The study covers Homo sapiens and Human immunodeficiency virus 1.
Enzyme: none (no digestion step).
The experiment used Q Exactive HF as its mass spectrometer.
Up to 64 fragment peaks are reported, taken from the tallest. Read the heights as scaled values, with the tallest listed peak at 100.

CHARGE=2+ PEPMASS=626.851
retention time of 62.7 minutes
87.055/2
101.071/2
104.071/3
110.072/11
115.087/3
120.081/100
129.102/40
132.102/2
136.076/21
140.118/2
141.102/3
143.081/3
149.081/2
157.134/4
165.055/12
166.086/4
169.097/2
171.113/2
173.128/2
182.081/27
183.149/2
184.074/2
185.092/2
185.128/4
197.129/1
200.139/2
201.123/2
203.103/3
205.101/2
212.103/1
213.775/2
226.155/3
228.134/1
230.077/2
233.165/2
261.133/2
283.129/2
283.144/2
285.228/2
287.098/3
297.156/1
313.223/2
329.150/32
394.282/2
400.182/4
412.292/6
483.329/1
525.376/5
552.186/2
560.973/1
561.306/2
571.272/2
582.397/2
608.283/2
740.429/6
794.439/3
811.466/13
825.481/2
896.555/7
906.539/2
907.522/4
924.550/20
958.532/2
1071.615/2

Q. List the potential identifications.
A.
1) LAKVINDGLFY, probability 0.99

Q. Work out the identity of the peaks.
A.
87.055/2 imm. N
101.071/2 ?
104.071/3 ?
110.072/11 ?
115.087/3 ?
120.081/100 imm. F
129.102/40 ?
132.102/2 ?
136.076/21 imm. Y
140.118/2 ?
141.102/3 ?
143.081/3 ?
149.081/2 ?
157.134/4 a2
165.055/12 ?
166.086/4 ?
169.097/2 ?
171.113/2 int(GL)
173.128/2 ?
182.081/27 y1
183.149/2 ?
184.074/2 ?
185.092/2 ?
185.128/4 b2
197.129/1 ?
200.139/2 int(AK)
201.123/2 ?
203.103/3 ?
205.101/2 ?
212.103/1 ?
213.775/2 ?
226.155/3 ?
228.134/1 int(IN)
230.077/2 int(ND)
233.165/2 ?
261.133/2 ?
283.129/2 ?
283.144/2 ?
285.228/2 a3
287.098/3 int(NDG)
297.156/1 ?
313.223/2 b3
329.150/32 y2
394.282/2 b4-H2O
400.182/4 int(INDG)
412.292/6 b4
483.329/1 ?
525.376/5 b5
552.186/2 ?
560.973/1 ?
561.306/2 y10-H2O++
571.272/2 ?
582.397/2 ?
608.283/2 ?
740.429/6 ?
794.439/3 b8-NH3
811.466/13 b8
825.481/2 ?
896.555/7 a9
906.539/2 b9-H2O
907.522/4 b9-NH3
924.550/20 b9
958.532/2 ?
1071.615/2 b10